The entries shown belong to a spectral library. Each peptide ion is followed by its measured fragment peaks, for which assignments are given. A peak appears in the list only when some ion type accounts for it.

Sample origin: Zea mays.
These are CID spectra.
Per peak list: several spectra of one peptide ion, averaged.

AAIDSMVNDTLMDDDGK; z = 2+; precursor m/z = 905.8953
371.184=29 [b4], 434.181=26 [y4], 458.216=37 [b5], 549.206=54 [y5], 561.261=20 [a6], 571.245=36 [b6-18], 589.255=68 [b6], 670.317=17 [b7-18]
680.246=80 [y6], 688.322=72 [b7], 793.330=32 [y7], 802.367=25 [b8], 834.847=33 [y15^2], 894.378=34 [y8], 896.880=40 [p-18^2], 897.380=51 [p-17^2]
917.391=18 [b9], 1009.398=37 [y9], 1123.443=100 [y10], 1222.510=53 [y11], 1353.549=16 [y12]
Probability: 99%

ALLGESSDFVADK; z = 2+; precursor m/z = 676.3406
262.135=4 [y2], 298.207=7 [b3], 300.150=5 [int(LGE)], 333.170=12 [y3], 355.227=5 [b4], 387.181=3 [int(LGES)], 432.238=9 [y4], 456.274=5 [a5]
484.268=5 [b5], 571.299=3 [b6], 575.265=6 [y11-18^2], 579.304=12 [y5], 584.271=28 [y11^2], 640.813=5 [y12^2], 667.323=6 [p-18^2], 694.329=10 [y6]
781.361=24 [y7], 868.392=54 [y8], 920.423=3 [b9], 979.424=4 [y9-18], 997.433=26 [y9], 1036.444=7 [y10-18], 1054.454=100 [y10], 1149.525=3 [y11-18]
1167.536=36 [y11]
Probability: 99%